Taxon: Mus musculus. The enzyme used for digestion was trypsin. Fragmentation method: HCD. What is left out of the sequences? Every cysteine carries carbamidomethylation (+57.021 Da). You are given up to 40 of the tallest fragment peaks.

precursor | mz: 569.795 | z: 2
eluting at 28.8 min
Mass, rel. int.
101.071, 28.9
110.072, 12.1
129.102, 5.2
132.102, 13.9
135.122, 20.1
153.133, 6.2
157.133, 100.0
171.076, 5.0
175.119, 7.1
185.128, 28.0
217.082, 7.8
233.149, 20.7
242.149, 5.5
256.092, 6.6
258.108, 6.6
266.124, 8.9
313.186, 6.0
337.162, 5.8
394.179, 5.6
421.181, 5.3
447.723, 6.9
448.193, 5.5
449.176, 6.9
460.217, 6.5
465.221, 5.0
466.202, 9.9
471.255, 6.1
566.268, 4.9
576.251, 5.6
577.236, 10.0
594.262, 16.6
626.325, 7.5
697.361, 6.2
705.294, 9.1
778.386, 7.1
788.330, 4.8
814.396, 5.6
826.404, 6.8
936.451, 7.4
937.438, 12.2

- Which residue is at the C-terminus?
  L/I, leucine or isoleucine.

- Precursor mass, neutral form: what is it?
  1137.575 Da, the result of (m/z minus 1.00728) times 2.

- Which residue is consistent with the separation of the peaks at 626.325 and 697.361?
  Peak-to-peak difference 71.036; matches alanine (A), residue mass 71.037.

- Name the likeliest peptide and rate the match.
  ALQEAHQQTL (confident, 99%)

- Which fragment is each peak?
  157.133 -> a2 | 101.071 -> Imm-Q | 185.128 -> b2 | 233.149 -> y2 | 132.102 -> y1 | 937.438 -> y8-NH3 | 110.072 -> Imm-H | 466.202 -> QEAH internal | 266.124 -> HQ internal | 626.325 -> y5 | 936.451 -> y8-H2O | 778.386 -> b7 | 826.404 -> y7 | 258.108 -> QE internal | 697.361 -> y6 | 471.255 -> y4-H2O | 313.186 -> b3 | 337.162 -> AHQ internal | 242.149 -> LQ internal | 465.221 -> AHQQ internal

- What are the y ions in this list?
  y1, y2, y5, y6 and y7.